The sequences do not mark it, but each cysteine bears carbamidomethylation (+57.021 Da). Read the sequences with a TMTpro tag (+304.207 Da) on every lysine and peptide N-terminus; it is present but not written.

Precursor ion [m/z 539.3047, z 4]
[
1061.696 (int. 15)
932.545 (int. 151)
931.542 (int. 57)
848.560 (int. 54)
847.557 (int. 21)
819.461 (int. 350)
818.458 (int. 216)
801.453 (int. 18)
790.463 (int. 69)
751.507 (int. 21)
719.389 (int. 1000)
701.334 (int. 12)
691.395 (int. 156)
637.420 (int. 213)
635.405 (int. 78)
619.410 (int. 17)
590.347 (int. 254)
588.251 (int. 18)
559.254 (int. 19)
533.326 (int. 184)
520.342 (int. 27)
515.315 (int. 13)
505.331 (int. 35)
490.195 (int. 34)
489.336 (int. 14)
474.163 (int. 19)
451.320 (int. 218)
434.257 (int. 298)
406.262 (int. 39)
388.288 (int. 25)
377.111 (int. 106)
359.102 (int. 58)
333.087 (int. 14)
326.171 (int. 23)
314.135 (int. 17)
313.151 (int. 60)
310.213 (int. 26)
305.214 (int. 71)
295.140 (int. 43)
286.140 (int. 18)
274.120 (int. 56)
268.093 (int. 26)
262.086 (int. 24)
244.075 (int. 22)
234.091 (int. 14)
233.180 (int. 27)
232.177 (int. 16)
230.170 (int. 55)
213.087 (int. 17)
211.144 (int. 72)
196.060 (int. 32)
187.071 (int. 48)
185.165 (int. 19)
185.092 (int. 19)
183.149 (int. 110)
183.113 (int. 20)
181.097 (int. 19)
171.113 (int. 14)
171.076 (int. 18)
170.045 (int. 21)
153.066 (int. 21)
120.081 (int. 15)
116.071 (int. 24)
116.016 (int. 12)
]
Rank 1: EVGEVLCTDPLVSK
Assignment confidence: confident, 99%
Other possibilities: none found
Mods: only the fixed ones
Formula: C82[13C]14H162N18[15N]4O30S
Calculated monoisotopic mass: 2153.1899 Da
Error: -0.1 ppm
Cleavages seen: 9 of 13
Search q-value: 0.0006
From protein: Succinate-semialdehyde dehydrogenase, mitochondrial (Aldh5a1, P51650)
Position in protein: 254-267
Residues whose order the peaks leave open: C7-D9, P10-L11, V12-S13
Fragment assignments: 451.320 y1 | 637.420 y3 | 847.557 y5 | 434.257 b1 | 533.326 b2 | 590.347 b3 | 719.389 b4 | 818.458 b5 | 931.542 b6 | 520.342 y2-H2O | 619.410 y3-H2O | 515.315 b2-H2O | 406.262 a1 | 505.331 a2 | 691.395 a4 | 790.463 a5 | 183.149 int(PL-CO) | 185.092 int(DP-CO) | 187.071 int(GE) | 211.144 int(PL) | 213.087 int(DP) | 234.091 int(CT-CO) | 244.075 int(CT-H2O) | 262.086 int(CT) | 274.120 int(LC) | 286.140 int(VGE) | 310.213 int(PLV) | 314.135 int(TDP) | 326.171 int(DPL) | 359.102 int(CTD-H2O) | 377.111 int(CTD) | 474.163 int(CTDP) | 490.195 int(LCTD) | 305.214 cleaved tag

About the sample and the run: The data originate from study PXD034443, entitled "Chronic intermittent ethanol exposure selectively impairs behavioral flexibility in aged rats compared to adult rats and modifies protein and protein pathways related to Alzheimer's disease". Biological source: Rattus norvegicus. The sample: material: hippocampus; time: young adult (8 weeks old at start); tmt mix: ethanol gavage and water gavage rats; fraction: 22. Cleaved with trypsin. MS/MS acquired on Q Exactive HF.